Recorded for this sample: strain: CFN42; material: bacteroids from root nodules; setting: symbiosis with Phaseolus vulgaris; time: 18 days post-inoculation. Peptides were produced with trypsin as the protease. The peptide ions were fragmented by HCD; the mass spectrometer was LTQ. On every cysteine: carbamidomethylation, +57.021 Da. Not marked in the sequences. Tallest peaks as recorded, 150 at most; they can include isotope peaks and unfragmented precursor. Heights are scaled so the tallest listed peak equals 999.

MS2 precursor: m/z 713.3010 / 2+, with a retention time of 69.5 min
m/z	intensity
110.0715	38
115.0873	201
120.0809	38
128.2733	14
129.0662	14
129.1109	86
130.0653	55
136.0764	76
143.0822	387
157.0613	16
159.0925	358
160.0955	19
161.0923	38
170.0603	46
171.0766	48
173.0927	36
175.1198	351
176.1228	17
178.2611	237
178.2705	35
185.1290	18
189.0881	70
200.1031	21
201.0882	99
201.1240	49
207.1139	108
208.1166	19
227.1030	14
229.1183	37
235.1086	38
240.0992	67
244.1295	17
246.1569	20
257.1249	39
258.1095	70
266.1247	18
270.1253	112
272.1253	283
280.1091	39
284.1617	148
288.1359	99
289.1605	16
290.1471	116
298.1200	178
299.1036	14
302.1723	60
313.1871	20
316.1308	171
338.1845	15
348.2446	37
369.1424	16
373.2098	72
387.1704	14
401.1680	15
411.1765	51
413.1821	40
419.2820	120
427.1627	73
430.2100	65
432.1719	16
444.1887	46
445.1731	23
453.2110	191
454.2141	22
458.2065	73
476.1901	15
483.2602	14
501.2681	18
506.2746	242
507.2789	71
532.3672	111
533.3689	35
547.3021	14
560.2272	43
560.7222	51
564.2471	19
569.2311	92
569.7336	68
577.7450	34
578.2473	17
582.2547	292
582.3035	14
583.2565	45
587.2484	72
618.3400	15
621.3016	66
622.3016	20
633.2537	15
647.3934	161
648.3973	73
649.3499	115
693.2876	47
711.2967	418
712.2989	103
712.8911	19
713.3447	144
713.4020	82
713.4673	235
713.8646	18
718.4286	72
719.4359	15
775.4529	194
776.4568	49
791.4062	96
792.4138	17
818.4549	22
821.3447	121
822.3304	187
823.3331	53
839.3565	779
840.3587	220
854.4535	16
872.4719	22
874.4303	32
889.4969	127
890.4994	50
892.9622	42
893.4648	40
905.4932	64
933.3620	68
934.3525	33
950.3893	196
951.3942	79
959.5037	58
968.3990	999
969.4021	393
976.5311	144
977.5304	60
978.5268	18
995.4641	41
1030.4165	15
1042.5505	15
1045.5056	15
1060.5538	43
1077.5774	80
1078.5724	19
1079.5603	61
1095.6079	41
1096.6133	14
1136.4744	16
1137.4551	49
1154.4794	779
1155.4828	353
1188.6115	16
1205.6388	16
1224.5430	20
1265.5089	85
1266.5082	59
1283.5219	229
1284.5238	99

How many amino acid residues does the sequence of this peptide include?
Its length is 11 residues.

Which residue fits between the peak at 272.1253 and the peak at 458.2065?
The interval measures 186.0812 and matches tryptophan (W), residue mass 186.0793.

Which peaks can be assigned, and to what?
mz,ion
175.12,y1
290.15,y2
453.21,y3
582.25,y4
711.30,y5
839.36,y6
968.40,y7
1154.48,y8
577.75,y8++
1283.52,y9
143.08,b2
272.13,b3
458.21,b4
587.25,b5
564.25,y4-H2O
693.29,y5-H2O
821.34,y6-H2O
822.33,y6-NH3
411.18,y6-H2O++
950.39,y7-H2O
476.19,y7-NH3++
1137.46,y8-NH3
1265.51,y9-H2O
633.25,y9-H2O++
115.09,a2
244.13,a3
430.21,a4
240.10,internal-EQ-H2O
258.11,internal-EQ
288.14,internal-EW-CO
298.12,internal-EW-H2O
316.13,internal-EW
387.17,internal-AEW
427.16,internal-EWE-H2O
444.19,internal-WEQ
445.17,internal-EWE
136.08,immonium Y
159.09,immonium W
160.10,immonium W isotope
176.12,y1 isotope
454.21,y3 isotope
578.25,y8++ isotope
583.26,y4 isotope
712.30,y5 isotope
823.33,y6-NH3 isotope
840.36,y6 isotope
951.39,y7-H2O isotope
969.40,y7 isotope
1155.48,y8 isotope
1266.51,y9-H2O isotope
1284.52,y9 isotope

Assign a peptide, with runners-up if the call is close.
AAEWEQEEYDR (0.99)
Looks chimeric with: AEM[+15.9949]SSSTVAMLQR, 2+, precursor 713.84. Ions: b2 201.09, y4 547.30, y5 618.34, y7 818.45, y8 905.49, y10 1079.56